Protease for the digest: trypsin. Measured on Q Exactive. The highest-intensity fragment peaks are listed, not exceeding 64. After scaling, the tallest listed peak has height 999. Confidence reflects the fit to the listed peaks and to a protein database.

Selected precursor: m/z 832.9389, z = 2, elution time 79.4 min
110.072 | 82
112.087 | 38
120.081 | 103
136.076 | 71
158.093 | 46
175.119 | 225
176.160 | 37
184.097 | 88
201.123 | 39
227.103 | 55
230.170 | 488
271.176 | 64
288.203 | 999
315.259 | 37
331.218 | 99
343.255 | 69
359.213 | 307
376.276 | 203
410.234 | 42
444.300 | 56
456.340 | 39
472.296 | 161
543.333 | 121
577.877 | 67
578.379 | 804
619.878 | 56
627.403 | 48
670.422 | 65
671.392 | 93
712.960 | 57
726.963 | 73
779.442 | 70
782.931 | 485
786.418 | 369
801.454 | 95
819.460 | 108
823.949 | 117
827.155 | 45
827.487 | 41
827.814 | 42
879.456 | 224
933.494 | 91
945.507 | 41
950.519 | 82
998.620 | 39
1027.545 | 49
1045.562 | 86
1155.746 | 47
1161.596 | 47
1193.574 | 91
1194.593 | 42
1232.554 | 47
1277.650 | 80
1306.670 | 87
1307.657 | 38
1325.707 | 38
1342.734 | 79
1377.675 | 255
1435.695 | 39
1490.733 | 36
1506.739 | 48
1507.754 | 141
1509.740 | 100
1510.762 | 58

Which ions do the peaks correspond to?
112.087 immonium R-NH3, 120.081 immonium F, 158.093 y1-NH3, 175.119 y1, 230.170 intact tag, 271.176 y2-NH3, 288.203 y2, 331.218 a1, 359.213 b1, 444.300 a2, 472.296 b2, 543.333 b3, 671.392 b4, 786.418 b5, 879.456 y6, 933.494 b6, 1161.596 b7, 1193.574 y9, 1306.670 y10, 1377.675 b9

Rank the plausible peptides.
* (tmt)-EIAQDFK(succ)TDLR | 90%

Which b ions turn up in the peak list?
b1, b2, b3, b4, b5, b6, b7 and b9.